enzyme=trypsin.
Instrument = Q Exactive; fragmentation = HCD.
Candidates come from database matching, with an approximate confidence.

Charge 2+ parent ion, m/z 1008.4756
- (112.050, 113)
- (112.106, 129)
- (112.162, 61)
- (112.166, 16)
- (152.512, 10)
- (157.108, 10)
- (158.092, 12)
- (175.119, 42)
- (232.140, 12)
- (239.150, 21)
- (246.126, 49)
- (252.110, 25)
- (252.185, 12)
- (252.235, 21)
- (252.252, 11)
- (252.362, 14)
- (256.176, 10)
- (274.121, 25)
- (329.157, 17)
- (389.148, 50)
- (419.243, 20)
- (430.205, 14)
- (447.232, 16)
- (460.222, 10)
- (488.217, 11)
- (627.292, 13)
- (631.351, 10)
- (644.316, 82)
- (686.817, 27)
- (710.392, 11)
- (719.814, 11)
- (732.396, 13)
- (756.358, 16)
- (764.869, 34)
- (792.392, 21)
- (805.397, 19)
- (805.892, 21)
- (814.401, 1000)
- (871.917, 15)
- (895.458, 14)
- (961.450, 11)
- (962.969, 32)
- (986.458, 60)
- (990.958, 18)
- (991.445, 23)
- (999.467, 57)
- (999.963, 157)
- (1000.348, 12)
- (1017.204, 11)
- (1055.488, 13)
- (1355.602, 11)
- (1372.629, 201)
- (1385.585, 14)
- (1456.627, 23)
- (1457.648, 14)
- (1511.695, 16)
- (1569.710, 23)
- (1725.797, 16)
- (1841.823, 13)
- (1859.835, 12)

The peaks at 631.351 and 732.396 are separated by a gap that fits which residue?
Delta = 101.045; match: threonine (T) (residue mass 101.048).

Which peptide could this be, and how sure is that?
C(+57.02)IDVRPGYC(+57.02)YTALTNGR (0.99)

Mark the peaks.
814.401 = y14(2+), 1372.629 = y12, 999.963 = prec-17(2+), 644.316 = b5, 999.467 = prec-18(2+), 389.148 = b3, 246.126 = a2, 175.119 = y1, 764.869 = y13(2+), 686.817 = y12(2+), 274.121 = b2, 1456.627 = b12, 1569.710 = b13, 805.892 = y14-17(2+), 805.397 = y14-18(2+), 329.157 = y3-17, 756.358 = y13-17(2+), 1511.695 = y13-17, 447.232 = y4, 1725.797 = y15-17, 871.917 = y15(2+), 1385.585 = b11, 895.458 = y8, 430.205 = y4-17, 732.396 = y7, 627.292 = b5-17, 1055.488 = y9, 1841.823 = b16, 232.140 = y2, 158.092 = y1-17, 1355.602 = y12-17, 719.814 = b12-18(2+), 488.217 = b4, 961.450 = b8, 631.351 = y6, 460.222 = a4, 157.108 = y1-18, 256.176 = internal VR